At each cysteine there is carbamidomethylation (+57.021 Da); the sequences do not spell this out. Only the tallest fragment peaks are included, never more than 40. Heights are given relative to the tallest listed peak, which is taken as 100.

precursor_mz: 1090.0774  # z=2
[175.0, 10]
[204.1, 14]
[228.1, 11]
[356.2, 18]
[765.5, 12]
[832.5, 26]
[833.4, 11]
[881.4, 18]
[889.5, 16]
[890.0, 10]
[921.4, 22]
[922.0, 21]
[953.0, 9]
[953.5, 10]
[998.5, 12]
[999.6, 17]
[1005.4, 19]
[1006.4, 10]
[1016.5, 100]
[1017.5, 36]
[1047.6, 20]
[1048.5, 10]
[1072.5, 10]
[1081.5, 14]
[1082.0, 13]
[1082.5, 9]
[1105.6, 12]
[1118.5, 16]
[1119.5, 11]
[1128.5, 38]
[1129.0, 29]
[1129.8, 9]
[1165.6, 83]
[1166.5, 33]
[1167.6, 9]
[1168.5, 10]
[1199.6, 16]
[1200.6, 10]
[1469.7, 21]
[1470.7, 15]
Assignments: no assignments
Matches: not identified

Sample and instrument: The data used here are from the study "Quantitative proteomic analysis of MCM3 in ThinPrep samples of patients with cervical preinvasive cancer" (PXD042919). Species: Homo sapiens. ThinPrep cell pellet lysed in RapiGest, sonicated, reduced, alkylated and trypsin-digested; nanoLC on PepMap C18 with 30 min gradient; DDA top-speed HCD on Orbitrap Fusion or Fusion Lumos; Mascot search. Recorded for this sample: material: cervical cytology cells (ThinPrep liquid-based sample); method: Orbitrap Fusion, DDA. Digest: trypsin. The fragment scans are low resolution (about ±0.5 m/z).